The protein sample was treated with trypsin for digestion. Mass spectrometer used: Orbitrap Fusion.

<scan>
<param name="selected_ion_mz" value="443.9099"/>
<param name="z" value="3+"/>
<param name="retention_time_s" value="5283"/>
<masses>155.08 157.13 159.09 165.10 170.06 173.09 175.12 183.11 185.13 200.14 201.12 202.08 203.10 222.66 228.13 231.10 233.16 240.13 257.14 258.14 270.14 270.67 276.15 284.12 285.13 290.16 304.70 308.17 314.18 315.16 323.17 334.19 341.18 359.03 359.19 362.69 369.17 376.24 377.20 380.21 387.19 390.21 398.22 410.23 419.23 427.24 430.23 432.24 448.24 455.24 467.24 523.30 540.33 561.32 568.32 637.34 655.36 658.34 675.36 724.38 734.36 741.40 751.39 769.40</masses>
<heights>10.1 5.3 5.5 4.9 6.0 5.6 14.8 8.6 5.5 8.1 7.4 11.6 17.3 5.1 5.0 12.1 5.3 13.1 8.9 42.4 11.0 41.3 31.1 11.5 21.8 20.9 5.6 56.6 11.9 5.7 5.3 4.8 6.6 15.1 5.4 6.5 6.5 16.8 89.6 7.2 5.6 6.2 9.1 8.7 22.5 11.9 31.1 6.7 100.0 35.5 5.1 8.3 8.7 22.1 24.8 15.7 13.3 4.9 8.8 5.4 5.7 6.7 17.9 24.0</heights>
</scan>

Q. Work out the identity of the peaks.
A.
* 155.08 = int. AT-18
* 157.13 = int. LA-28
* 173.09 = int. AT
* 183.11 = int. LS-18
* 185.13 = int. LA
* 200.14 = int. NL-28
* 201.12 = int. LS
* 202.08 = int. SN
* 203.10 = int. TE-28
* 228.13 = int. NL
* 231.10 = int. TE
* 257.14 = int. HF-28
* 258.14 = y2-18
* 276.15 = y2
* 285.13 = int. HF
* 290.16 = b3-18
* 308.17 = b3
* 315.16 = int. LSN
* 359.19 = y3-18
* 377.20 = y3
* 398.22 = int. LHF
* 427.24 = a4
* 430.23 = y4-18
* 448.24 = y4
* 455.24 = b4
* 540.33 = a5
* 561.32 = y5
* 568.32 = b5
* 637.34 = b6-18
* 655.36 = b6
* 658.34 = y6-17
* 675.36 = y6
* 741.40 = a7
* 751.39 = b7-18
* 769.40 = b7

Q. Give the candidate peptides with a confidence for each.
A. {"GLHFLSNLATEK": "high, 99%"}

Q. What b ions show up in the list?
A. b3, b4, b5, b6 and b7.